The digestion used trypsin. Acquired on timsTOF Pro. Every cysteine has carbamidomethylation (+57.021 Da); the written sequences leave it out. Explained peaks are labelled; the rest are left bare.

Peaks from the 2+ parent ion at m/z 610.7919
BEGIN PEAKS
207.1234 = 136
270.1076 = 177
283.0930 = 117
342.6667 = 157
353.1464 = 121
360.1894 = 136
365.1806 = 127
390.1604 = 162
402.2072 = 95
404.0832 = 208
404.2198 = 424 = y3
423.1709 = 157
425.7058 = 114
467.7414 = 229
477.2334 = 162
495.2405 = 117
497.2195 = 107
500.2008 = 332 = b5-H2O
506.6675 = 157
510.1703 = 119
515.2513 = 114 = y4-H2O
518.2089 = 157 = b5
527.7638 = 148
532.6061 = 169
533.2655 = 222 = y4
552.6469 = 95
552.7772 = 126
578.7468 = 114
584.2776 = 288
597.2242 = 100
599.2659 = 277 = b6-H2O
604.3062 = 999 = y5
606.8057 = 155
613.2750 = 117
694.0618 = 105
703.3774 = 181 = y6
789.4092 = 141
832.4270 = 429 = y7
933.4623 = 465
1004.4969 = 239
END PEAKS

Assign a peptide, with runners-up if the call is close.
ETASEVAEQTR
Estimated probability: 0.99